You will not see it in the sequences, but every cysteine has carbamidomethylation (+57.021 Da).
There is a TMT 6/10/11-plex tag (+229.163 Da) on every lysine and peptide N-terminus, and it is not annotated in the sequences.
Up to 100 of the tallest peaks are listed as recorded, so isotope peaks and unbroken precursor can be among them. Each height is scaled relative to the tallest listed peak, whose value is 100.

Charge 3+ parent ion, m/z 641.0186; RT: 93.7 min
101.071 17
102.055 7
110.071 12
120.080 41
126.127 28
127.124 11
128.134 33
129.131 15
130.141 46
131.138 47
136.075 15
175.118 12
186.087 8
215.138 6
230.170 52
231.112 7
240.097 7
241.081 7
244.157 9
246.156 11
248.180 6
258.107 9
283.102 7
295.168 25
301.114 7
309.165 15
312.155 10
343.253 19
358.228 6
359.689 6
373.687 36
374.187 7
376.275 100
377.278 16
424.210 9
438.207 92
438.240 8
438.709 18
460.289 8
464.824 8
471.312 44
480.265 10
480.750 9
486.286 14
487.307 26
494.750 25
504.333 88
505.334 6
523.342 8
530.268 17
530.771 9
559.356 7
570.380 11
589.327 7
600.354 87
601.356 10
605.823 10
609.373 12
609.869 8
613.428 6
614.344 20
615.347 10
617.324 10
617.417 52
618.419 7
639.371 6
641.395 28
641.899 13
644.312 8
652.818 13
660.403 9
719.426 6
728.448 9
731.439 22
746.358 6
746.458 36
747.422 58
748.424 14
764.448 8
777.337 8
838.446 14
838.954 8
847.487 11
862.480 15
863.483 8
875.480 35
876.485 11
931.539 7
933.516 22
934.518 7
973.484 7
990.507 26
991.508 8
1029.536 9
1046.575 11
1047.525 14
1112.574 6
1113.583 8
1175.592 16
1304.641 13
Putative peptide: IQEFQDGQELQK
How sure: near certain
Mods: only the fixed ones | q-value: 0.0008 | Source protein: Cytochrome P450 family 4 subfamily A member 11 (CYP4A11, A0ABI7ZPL5) | Position in protein: 63-74 | Taxon: Felis catus | Neutral mass: 1920.034 Da | Peptide ends: one end was not made by the enzyme | Order not shown by the fragments: none
Annotation: 376.275 [y1], 504.333 [y2], 617.417 [y3], 746.458 [y4], 931.539 [y6], 1046.575 [y7], 343.253 [b1], 471.312 [b2], 600.354 [b3], 747.422 [b4], 875.480 [b5], 990.507 [b6], 1047.525 [b7], 1175.592 [b8], 487.307 [y2-NH3], 244.157 [y2-NH3^2], 728.448 [y4-H2O], 973.484 [b6-NH3], 719.426 [a4], 847.487 [a5], 186.087 [internal GQ], 240.097 [internal QE-H2O], 258.107 [internal QE], 301.114 [internal QDG], 101.071 [immonium Q], 102.055 [immonium E], 120.080 [immonium F], 230.170 [cleaved tag], 126.127 [reporter], 127.124 [reporter], 128.134 [reporter], 129.131 [reporter], 130.141 [reporter], 131.138 [reporter], 377.278 [y1 isotope], 505.334 [y2 isotope], 601.356 [b3 isotope], 618.419 [y3 isotope], 748.424 [b4 isotope], 876.485 [b5 isotope], 991.508 [b6 isotope]

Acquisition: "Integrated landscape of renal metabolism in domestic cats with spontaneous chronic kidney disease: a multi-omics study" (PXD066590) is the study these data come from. The sample is from Felis catus. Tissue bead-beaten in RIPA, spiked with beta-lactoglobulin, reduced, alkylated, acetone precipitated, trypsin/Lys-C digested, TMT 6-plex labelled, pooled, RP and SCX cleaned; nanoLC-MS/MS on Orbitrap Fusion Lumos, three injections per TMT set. Sample conditions: material: kidney cortex. Digestion enzyme: trypsin. The instrument used was Orbitrap Fusion Lumos.